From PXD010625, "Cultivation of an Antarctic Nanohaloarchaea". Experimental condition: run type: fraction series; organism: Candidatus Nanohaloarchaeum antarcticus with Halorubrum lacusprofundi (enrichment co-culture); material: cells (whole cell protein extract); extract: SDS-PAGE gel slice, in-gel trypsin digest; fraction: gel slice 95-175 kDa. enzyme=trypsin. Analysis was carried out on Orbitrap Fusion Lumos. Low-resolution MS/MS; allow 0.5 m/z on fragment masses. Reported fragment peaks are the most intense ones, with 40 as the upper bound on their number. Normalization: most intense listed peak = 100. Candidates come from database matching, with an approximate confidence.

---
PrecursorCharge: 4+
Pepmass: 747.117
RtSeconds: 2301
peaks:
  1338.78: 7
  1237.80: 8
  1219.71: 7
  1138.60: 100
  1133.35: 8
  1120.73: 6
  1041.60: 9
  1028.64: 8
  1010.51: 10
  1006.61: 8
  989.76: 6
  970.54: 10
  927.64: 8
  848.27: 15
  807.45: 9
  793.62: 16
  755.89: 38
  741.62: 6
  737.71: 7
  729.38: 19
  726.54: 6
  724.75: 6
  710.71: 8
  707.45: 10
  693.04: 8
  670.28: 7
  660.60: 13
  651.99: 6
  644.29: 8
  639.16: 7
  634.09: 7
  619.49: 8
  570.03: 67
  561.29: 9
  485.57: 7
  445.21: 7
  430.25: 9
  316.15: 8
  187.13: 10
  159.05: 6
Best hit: DAEEYLGDDVEKAVITVPAYFNDKQR, probability 99%
Modifications: none | Molecular formula: C132H201N33O46 | Calculated monoisotopic mass: 2984.4403 Da | Cleavages seen: 13 of 25 | Order not fixed by the main ion series: D1-A2, G7-D9, V10-V14, F21-R26
Matched peaks: y6+ 807.45, y7+ 970.54, y8+ 1041.60, y9+ 1138.60, y9++ 570.03, y10+ 1237.80, y10++ 619.49, y11+ 1338.78, y12++ 726.54, y17++ 989.76, y20++ 1133.35, y20+++ 755.89, y21+++ 793.62, y22+++ 848.27, b2+ 187.13, b3+ 316.15, b4+ 445.21, y9-H2O+ 1120.73, y10-H2O+ 1219.71, a2+ 159.05